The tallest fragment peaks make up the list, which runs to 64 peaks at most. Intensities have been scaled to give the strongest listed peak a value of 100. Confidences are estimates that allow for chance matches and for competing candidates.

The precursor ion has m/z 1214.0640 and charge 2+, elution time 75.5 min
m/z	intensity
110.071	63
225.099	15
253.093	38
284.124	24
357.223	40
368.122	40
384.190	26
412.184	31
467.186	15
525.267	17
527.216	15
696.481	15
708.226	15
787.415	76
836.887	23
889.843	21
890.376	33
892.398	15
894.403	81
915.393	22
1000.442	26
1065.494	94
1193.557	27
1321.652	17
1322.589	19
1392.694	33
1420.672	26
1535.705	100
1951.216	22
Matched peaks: immonium H 110.07; DH-CO internal 225.10; DH internal 253.09; PDA internal 284.12; b3 357.22; PDAGA internal 412.18; VDHD internal 467.19; y6-H2O 525.27; b7 787.42; b14++ 836.89; b15++ 894.40; b17++ 1000.44; b9 1065.49; b10 1193.56; a12 1392.69; b12 1420.67; b13 1535.71
Potential peptides:
1. VTRPFADYDQQVDHDPDAGALP [fairly confident, 90%]
Molecular formula: C106H155N29O37
Share of listed intensity explained: 74%
Backbone bonds with an ion: 9 of 21
From protein: 5'-nucleotidase SurE (surE, A0A8T5CGC0)
Residues: 189-210
Protein's organism: Haloferax volcanii

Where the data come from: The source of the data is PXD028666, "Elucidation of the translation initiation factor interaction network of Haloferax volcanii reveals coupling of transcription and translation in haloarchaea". Sample: Haloferax volcanii. Sample conditions: material: cytoplasmic extract, nickel affinity eluate; extract: His6-tag co-affinity isolation, tryptic digest. Digestion protease: trypsin. Spectra were acquired by HCD fragmentation; the instrument was LTQ Orbitrap Velos.